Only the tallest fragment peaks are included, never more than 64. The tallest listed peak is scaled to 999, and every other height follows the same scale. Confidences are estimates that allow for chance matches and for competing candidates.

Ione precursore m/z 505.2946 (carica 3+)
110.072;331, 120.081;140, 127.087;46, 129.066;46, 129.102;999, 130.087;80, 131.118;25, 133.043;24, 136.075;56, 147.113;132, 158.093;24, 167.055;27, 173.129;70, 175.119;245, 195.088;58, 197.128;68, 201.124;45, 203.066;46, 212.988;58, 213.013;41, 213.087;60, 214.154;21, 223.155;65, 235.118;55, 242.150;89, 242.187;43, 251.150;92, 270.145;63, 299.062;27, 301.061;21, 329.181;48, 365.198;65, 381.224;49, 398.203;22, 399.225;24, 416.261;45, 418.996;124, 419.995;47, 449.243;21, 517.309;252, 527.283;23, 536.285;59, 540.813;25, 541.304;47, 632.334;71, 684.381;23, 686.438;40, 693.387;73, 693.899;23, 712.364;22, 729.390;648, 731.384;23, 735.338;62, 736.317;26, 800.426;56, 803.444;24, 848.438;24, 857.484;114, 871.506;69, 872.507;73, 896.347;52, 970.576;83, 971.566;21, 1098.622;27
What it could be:
1) KSSIQLKPDTLQR [0.99]
PTMs: none; Precursor error: -0.3 ppm; Share of listed intensity explained: 34%; Cleavages seen: 8 of 12; From protein: SH2 domain-containing protein (DPMN_110729, A0A9D4QNB0); Protein positions: 405-417; Taxon: Dreissena polymorpha; Precursor neutral mass: 1512.862 Da; Order not shown by the fragments: S2-Q5, L11-Q12
Fragment assignments:
110.072;331 unassigned, 120.081;140 unassigned, 127.087;46 unassigned, 129.066;46 unassigned, 129.102;999 unassigned, 130.087;80 unassigned, 131.118;25 unassigned, 133.043;24 unassigned, 136.075;56 unassigned, 147.113;132 unassigned, 158.093;24 y1-NH3, 167.055;27 unassigned, 173.129;70 unassigned, 175.119;245 y1, 195.088;58 unassigned, 197.128;68 unassigned, 201.124;45 unassigned, 203.066;46 unassigned, 212.988;58 unassigned, 213.013;41 unassigned, 213.087;60 unassigned, 214.154;21 unassigned, 223.155;65 unassigned, 235.118;55 unassigned, 242.150;89 unassigned, 242.187;43 unassigned, 251.150;92 unassigned, 270.145;63 unassigned, 299.062;27 unassigned, 301.061;21 unassigned, 329.181;48 SIQ internal, 365.198;65 y6^2+, 381.224;49 unassigned, 398.203;22 unassigned, 399.225;24 b4-NH3, 416.261;45 y3, 418.996;124 unassigned, 419.995;47 unassigned, 449.243;21 unassigned, 517.309;252 y4, 527.283;23 b5-NH3, 536.285;59 unassigned, 540.813;25 b10-H2O^2+, 541.304;47 b10-NH3^2+, 632.334;71 y5, 684.381;23 y12-H2O^2+, 686.438;40 unassigned, 693.387;73 y12^2+, 693.899;23 unassigned, 712.364;22 y6-NH3, 729.390;648 y6, 731.384;23 unassigned, 735.338;62 unassigned, 736.317;26 unassigned, 800.426;56 unassigned, 803.444;24 unassigned, 848.438;24 unassigned, 857.484;114 y7, 871.506;69 unassigned, 872.507;73 unassigned, 896.347;52 unassigned, 970.576;83 y8, 971.566;21 unassigned, 1098.622;27 b10

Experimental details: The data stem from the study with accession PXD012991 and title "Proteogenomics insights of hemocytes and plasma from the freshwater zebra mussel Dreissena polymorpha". Source organism: Dreissena polymorpha. Digest: trypsin. The peptides were measured on Q Exactive.